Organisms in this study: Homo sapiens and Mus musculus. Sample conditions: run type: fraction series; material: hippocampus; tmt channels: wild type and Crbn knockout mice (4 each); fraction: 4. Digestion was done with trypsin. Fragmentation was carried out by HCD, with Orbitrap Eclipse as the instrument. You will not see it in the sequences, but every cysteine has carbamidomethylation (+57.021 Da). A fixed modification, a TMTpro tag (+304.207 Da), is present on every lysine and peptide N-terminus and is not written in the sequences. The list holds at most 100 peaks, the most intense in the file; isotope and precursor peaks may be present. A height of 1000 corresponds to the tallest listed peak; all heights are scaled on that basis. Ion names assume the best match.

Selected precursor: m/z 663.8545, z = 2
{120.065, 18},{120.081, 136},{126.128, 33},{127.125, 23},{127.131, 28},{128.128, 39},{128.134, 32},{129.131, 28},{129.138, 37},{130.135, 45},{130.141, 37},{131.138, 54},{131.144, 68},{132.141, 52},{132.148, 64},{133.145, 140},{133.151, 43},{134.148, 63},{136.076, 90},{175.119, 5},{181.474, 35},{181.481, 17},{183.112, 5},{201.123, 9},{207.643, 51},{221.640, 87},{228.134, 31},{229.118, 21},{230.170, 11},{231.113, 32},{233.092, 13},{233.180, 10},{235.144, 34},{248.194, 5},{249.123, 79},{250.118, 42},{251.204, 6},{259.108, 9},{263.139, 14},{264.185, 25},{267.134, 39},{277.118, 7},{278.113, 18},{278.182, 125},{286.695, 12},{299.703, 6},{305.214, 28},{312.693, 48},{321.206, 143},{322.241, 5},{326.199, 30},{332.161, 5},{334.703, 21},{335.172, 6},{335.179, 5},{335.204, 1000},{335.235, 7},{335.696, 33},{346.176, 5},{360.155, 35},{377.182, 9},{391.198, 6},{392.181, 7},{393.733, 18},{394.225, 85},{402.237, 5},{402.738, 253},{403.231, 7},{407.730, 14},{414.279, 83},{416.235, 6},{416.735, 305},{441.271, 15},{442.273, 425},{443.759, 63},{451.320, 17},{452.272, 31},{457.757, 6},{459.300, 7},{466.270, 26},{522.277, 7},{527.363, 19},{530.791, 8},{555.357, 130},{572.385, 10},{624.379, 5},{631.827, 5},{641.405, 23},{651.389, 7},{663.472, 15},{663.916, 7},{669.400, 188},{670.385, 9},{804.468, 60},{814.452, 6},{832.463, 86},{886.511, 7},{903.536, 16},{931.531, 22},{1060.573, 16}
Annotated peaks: y1 (120.07), imm(F) (120.08), reporter ion (126.13), reporter ion (127.13), reporter ion (127.13), reporter ion (128.13), reporter ion (128.13), reporter ion (129.13), reporter ion (129.14), reporter ion (130.14), reporter ion (130.14), reporter ion (131.14), reporter ion (131.14), reporter ion (132.14), reporter ion (132.15), reporter ion (133.15), reporter ion (133.15), reporter ion (134.15), imm(Y) (136.08), internal-VE-28 (201.12), internal-LN (228.13), internal-VE (229.12), internal-YV-28 (235.14), y2-18 (249.12), internal-NY-28 (250.12), internal-EF-18 (259.11), internal-YV (263.14), y2 (267.13), internal-EF (277.12), internal-NY (278.11), whole tag (305.21), internal-NYV (377.18), internal-LNY (391.20), internal-YVE (392.18), b4-18(2+) (407.73), a1 (414.28), b4(2+) (416.74), b1 (442.27), b5-17(2+) (457.76), b5(2+) (466.27), b6-17(2+) (522.28), a2 (527.36), b6(2+) (530.79), b2 (555.36), a3 (641.41), b3-18 (651.39), b3 (669.40), a4 (804.47), b4-18 (814.45), b4 (832.46), a5 (903.54), b5 (931.53), b6 (1060.57)
What it could be:
- HLNYVEFT (99%)
Modified residues: only the fixed ones | Formula: C56[13C]7H92N12[15N]2O17 | Monoisotopic mass: 1325.6940 Da | Precursor mass error: +0.3 ppm | Explained intensity: 55% | Bond coverage: 7 of 7 | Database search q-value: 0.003 | Protein match: Electrogenic aspartate/glutamate antiporter SLC25A12, mitochondrial (Slc25a12, Q8BH59) | Species: Mus musculus | Precursor neutral mass: 1325.694 Da | Termini: one end was not made by the enzyme